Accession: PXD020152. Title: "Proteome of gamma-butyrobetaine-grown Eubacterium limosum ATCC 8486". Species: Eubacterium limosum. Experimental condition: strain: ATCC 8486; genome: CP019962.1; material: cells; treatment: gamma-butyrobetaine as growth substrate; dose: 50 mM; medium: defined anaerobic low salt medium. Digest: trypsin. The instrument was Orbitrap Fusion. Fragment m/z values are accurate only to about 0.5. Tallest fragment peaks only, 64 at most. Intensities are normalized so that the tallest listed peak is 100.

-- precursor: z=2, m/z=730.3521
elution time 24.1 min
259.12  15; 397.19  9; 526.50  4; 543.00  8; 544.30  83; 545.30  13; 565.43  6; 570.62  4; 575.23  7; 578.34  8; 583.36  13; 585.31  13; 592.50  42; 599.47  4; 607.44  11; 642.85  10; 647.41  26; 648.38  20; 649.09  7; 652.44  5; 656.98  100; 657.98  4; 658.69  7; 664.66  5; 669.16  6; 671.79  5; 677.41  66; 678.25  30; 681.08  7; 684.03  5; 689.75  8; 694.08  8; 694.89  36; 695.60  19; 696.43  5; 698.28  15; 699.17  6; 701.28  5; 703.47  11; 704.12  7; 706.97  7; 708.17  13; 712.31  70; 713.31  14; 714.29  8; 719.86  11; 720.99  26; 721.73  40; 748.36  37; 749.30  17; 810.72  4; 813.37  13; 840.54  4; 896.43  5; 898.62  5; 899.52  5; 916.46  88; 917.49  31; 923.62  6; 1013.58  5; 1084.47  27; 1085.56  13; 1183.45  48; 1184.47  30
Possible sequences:
1. YPKEETPAPAVEE 99%
Modifications: none
Monoisotopic mass: 1458.6878 Da
Error: +1.2 ppm
Share of listed intensity explained: 61%
Bond coverage: 7 of 12
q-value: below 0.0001
Observed mass: 1458.690 Da
Explained peaks: 259.12 = y2-H2O | 543.00 = b10^2+ | 544.30 = y5 | 545.30 = y5 isotope | 592.50 = b11^2+ | 647.41 = b5 | 656.98 = b12^2+ | 712.31 = y7 | 713.31 = y7 isotope | 721.73 = p-H2O^2+ | 748.36 = b6 | 749.30 = b6 isotope | 813.37 = y8 | 899.52 = b8-NH3 | 916.46 = b8 | 917.49 = b8 isotope | 1013.58 = b9 | 1084.47 = b10 | 1085.56 = b10 isotope | 1183.45 = b11 | 1184.47 = b11 isotope